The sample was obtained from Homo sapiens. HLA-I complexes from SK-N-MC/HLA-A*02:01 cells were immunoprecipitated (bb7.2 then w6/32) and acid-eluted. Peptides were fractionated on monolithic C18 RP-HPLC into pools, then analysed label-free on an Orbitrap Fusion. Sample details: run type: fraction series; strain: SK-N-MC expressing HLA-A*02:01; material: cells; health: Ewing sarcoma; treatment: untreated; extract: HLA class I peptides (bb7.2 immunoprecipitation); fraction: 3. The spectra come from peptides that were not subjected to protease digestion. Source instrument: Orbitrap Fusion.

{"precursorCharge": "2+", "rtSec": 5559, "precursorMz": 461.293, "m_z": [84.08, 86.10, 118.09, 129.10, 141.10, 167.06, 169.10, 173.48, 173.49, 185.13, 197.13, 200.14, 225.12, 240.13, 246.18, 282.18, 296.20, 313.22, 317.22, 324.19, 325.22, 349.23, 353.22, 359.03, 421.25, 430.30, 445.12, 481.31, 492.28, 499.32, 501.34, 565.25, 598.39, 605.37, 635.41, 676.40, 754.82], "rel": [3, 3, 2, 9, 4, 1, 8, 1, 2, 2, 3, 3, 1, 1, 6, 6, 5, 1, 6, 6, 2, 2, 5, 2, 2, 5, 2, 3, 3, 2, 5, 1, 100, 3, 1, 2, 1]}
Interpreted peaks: 118.09 [y1]; 246.18 [y2]; 317.22 [y3]; 430.30 [y4]; 501.34 [y5]; 598.39 [y6]; 349.23 [y7++]; 225.12 [b2]; 324.19 [b3]; 421.25 [b4]; 492.28 [b5]; 605.37 [b6]; 676.40 [b7]; 197.13 [a2]; 296.20 [a3]; 141.10 [int(PA-CO)]; 169.10 [int(PA)]; 185.13 [int(AL)]; 200.14 [int(AK)]; 282.18 [int(PAL)]; 313.22 [int(LAK)]; 353.22 [int(PALA)]; 481.31 [int(PALAK)]; 84.08 [K-NH3 immonium]; 86.10 [L/I immonium]
Likeliest peptide: [Gln->pyro-Glu]-QLVPALAKV (almost certain)
Elemental formula: C44H76N10O11; Theoretical neutral mass: 920.5695 Da; Share of listed intensity explained: 87%; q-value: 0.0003; Protein match: Protein phosphatase EYA3 (EYA3, Q99504); Protein's organism: Homo sapiens; Measured neutral mass: 920.571 Da; Order not fixed by the main ion series: Q1-L2